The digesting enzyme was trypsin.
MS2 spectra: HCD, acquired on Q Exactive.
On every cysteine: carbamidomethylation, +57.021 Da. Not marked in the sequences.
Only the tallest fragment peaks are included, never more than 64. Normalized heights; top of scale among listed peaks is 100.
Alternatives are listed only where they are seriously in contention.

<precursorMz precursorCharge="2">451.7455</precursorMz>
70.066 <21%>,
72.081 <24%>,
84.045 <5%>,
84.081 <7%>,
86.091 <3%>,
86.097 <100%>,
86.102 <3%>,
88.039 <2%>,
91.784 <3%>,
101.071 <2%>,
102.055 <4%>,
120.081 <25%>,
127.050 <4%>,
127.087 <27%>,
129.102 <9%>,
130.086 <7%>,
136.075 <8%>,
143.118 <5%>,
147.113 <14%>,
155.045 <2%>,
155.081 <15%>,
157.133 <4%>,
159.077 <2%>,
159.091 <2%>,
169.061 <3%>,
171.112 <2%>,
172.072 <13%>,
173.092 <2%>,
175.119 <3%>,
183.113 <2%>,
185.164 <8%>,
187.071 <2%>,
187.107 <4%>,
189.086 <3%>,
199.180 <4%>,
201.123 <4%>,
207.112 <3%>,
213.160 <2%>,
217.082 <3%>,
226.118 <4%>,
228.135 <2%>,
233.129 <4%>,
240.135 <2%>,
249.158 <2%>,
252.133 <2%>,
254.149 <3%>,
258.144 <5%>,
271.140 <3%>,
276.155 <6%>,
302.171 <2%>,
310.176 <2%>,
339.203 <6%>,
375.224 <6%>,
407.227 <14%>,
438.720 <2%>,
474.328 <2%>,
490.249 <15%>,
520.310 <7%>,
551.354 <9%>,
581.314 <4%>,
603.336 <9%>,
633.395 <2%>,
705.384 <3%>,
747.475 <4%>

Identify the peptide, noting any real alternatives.
EGLLDVEK
Confidence: 0.99
Next best: none found

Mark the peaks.
imm. V at 72.081 | imm. E-H2O at 84.045 | imm. K-NH3 at 84.081 | imm. L/I at 86.097 | imm. D at 88.039 | a1 at 102.055 | y1-H2O at 129.102 | y1-NH3 at 130.086 | internal GL-CO at 143.118 | y1 at 147.113 | a2 at 159.077 | b2-H2O at 169.061 | internal GL at 171.112 | b2 at 187.071 | y2-H2O at 258.144 | y2 at 276.155 | y5++ at 302.171 | y3 at 375.224 | y4 at 490.249 | y5 at 603.336
Another precursor seems to contribute: GNVIIPYK [z=2] - b2 at 172.072 | b3 at 271.140 | y2 at 310.176 | y3 at 407.227 | y4 at 520.310 | y5 at 633.395